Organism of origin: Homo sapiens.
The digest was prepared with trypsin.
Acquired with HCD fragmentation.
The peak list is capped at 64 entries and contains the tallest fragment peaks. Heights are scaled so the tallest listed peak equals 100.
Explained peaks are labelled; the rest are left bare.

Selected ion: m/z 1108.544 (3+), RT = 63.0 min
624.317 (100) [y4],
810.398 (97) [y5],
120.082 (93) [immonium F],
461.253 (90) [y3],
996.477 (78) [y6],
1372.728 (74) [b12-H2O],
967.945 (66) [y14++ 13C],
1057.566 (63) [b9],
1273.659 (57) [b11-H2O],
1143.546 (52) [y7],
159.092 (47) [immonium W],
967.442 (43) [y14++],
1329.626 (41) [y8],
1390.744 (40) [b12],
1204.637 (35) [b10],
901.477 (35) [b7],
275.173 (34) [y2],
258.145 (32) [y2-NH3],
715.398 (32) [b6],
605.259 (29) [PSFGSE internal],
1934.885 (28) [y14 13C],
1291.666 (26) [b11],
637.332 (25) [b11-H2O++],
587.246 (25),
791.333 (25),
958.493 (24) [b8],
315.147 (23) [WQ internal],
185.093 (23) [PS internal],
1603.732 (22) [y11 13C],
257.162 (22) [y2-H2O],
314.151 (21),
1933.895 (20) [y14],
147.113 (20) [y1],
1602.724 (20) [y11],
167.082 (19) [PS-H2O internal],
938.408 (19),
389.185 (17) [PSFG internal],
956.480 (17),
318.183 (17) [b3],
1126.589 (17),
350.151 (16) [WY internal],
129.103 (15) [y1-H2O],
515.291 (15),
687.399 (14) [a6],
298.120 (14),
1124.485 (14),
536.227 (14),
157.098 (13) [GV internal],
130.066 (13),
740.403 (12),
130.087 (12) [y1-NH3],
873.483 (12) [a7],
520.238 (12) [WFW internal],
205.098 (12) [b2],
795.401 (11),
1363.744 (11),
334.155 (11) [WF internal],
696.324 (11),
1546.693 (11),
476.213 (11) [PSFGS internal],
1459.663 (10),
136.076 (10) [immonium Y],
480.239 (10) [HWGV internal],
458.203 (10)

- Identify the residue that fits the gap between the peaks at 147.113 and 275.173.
  Taking the difference yields 128.060, in agreement with glutamine (Q), residue mass 128.059.

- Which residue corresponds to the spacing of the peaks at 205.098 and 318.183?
  The residue matching the gap of 113.085 is leucine or isoleucine (L/I), residue mass 113.084.

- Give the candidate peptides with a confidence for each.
  #1 FGIFIHWGVFSVPSFGSEWFWWYWQK | 0.99

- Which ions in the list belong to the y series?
  y1, y2, y3, y4, y5, y6, y7, y8, y11 and y14.

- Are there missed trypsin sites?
  Missed cleavages: none.